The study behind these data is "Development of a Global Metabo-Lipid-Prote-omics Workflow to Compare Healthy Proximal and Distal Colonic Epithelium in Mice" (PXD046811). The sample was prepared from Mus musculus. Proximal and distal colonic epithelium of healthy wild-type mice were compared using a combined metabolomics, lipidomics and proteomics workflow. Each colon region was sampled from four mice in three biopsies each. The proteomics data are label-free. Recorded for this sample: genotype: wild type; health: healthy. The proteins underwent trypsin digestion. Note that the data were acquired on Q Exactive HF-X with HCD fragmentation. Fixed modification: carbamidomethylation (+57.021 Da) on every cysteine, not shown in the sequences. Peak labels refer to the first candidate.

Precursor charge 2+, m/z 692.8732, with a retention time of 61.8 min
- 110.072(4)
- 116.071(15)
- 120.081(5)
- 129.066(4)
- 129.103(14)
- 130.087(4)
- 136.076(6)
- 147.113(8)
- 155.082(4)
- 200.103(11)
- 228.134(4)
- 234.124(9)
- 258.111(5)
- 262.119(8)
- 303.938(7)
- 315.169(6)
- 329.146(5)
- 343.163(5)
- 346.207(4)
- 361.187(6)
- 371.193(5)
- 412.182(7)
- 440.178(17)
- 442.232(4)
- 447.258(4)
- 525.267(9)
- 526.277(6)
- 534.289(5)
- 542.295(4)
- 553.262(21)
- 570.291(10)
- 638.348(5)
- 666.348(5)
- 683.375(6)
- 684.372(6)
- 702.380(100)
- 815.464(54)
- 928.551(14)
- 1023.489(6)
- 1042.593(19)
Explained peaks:
y6	702.38
y7	815.46
b5-17	553.26
y9	1042.59
b4-17	440.18
y8	928.55
b5	570.29
precursor-17(2+)	684.37
a3	315.17
b6	683.38
b3	343.16
b6-17	666.35
a5	542.30
Possible identities:
#1 NDINLLKCGS(-h2o)IR: 35%
#2 anything else: 65%
Precursor neutral mass: 1383.732 Da